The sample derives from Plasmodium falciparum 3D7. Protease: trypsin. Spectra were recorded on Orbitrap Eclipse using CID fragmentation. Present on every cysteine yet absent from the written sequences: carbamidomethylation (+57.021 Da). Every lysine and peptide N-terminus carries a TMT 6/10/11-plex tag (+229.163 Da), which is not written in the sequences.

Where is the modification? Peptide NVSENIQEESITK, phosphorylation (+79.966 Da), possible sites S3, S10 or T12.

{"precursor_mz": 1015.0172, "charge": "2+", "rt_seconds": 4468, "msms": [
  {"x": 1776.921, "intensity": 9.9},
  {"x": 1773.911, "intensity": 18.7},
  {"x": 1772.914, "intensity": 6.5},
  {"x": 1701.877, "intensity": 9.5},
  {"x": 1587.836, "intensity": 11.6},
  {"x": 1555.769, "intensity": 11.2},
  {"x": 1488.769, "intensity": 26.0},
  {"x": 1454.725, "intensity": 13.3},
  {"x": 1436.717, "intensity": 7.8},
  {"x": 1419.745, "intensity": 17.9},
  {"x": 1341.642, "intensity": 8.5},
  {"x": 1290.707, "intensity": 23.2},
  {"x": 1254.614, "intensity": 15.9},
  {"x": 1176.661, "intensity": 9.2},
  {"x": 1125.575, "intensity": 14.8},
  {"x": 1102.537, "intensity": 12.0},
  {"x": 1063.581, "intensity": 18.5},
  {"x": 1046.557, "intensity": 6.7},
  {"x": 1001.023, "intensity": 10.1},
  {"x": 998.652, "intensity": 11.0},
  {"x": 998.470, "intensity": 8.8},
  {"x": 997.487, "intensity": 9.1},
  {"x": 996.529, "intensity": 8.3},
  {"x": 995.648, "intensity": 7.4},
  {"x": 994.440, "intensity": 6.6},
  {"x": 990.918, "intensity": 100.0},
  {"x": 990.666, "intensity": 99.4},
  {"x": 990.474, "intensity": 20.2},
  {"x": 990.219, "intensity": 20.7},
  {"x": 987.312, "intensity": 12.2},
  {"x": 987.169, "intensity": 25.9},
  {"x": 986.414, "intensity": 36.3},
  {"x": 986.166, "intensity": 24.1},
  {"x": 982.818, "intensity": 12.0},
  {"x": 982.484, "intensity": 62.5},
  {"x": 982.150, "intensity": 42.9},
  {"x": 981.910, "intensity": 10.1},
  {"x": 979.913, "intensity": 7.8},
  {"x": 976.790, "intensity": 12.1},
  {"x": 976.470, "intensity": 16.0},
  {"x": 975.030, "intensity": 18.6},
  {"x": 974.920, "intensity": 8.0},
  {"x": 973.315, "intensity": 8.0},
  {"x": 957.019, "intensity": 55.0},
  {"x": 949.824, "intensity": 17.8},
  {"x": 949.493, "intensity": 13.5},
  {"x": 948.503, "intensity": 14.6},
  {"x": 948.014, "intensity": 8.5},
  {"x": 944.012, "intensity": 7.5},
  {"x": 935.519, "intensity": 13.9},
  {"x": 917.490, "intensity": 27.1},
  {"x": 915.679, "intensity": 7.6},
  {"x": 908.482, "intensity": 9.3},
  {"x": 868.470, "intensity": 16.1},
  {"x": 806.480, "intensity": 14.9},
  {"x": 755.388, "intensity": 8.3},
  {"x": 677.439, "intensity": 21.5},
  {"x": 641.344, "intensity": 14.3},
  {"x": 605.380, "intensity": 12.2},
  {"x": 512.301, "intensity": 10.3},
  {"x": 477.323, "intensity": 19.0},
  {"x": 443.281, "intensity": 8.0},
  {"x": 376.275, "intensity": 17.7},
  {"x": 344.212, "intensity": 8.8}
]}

Result: site S3, NVS[Phospho]ENIQEESITK. The fragment evidence, y(4) at 677.439, y(7) at 1063.581 and y(9) at 1290.707, agrees with S3 but not with S10. Putting the modification on S3 matches y(2) at 477.323, y(4) at 677.439 and y(9) at 1290.707; putting it on T12 does not.

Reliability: 0.99
Fragment ions:
376.275: y(1)
477.323: y(2)
677.439: y(4)
806.480: y(5)
935.519: y(6)
1063.581: y(7)
1176.661: y(8)
1290.707: y(9)
1419.745: y(10)
344.212: b(1)
443.281: b(2)
1046.557: y(7)-NH3
1488.769: y(11)-H3PO4
1587.836: y(12)-H3PO4
512.301: b(3)-H3PO4
641.344: b(4)-H3PO4
755.388: b(5)-H3PO4
868.470: b(6)-H3PO4
996.529: b(7)-H3PO4
1125.575: b(8)-H3PO4
1254.614: b(9)-H3PO4
1341.642: b(10)-H3PO4
1454.725: b(11)-H3PO4
1555.769: b(12)-H3PO4